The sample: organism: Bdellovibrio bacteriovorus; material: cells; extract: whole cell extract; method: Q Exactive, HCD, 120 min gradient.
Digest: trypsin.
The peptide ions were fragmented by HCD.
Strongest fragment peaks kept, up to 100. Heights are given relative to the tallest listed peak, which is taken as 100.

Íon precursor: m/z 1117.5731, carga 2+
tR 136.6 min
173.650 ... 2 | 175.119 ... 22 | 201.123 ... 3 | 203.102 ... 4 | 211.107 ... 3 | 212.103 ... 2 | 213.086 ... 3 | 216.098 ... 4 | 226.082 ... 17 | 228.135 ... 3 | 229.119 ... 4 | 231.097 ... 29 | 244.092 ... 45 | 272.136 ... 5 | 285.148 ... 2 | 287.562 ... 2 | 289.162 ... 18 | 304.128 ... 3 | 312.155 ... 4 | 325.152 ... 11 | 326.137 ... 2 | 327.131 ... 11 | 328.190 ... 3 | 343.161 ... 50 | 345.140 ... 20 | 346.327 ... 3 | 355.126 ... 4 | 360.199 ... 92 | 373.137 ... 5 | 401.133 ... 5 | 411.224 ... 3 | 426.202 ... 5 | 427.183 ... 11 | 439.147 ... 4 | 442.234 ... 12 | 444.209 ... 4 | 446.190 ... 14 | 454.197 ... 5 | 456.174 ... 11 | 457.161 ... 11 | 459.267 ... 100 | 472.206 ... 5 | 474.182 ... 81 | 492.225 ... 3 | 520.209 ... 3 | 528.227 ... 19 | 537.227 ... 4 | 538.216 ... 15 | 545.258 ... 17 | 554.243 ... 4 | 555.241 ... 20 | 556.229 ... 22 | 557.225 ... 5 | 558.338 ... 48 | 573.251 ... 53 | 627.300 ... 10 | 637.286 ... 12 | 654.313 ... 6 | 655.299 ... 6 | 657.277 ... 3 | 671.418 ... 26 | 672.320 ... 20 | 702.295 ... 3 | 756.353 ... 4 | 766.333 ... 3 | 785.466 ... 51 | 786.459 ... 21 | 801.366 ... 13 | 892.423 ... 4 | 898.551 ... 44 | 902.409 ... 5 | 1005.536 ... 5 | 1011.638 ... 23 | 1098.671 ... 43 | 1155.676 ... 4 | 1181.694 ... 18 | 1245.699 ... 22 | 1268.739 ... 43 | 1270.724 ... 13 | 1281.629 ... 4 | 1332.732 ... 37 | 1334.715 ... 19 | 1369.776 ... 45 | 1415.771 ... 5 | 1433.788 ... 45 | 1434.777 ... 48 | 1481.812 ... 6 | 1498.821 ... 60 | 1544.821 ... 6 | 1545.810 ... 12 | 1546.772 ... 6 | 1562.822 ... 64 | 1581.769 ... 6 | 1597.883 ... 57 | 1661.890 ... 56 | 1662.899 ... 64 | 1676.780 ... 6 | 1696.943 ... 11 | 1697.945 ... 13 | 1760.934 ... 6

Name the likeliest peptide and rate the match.
TENEVVETSM[Oxidation]SLLNLVVANR
Confidence: confident, 99%

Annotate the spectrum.
y1 at 175.119 | y2 at 289.162 | y3 at 360.199 | y4 at 459.267 | y5 at 558.338 | y6 at 671.418 | y7 at 785.466 | y8 at 898.551 | y9 at 1011.638 | y10 at 1098.671 | y11 at 1245.699 | y12 at 1332.732 | y13 at 1433.788 | y14 at 1562.822 | y15 at 1661.890 | b2 at 231.097 | b3 at 345.140 | b4 at 474.182 | b5 at 573.251 | b6 at 672.320 | b7 at 801.366 | b8 at 902.409 | y2-NH3 at 272.136 | y11-CH4SO at 1181.694 | y12-CH4SO at 1268.739 | y13-CH4SO at 1369.776 | y13-H2O at 1415.771 | y14-CH4SO at 1498.821 | y14-H2O at 1544.821 | y14-NH3 at 1545.810 | y15-CH4SO at 1597.883 | b2-H2O at 213.086 | b3-H2O at 327.131 | b4-H2O at 456.174 | b4-NH3 at 457.161 | b5-H2O at 555.241 | b5-NH3 at 556.229 | b6-H2O at 654.313 | b6-NH3 at 655.299 | a2 at 203.102 | a4 at 446.190 | a5 at 545.258 | int SL at 201.123 | int EV-H2O at 211.107 | int EN-CO at 216.098 | int EN-H2O at 226.082 | int LN at 228.135 | int EV at 229.119 | int EN at 244.092 | int NEV-H2O at 325.152 | int EVV at 328.190 | int NEV at 343.161 | int ENE-H2O at 355.126 | int ENE at 373.137 | int ENEV at 472.206 | y15 isotope at 1662.899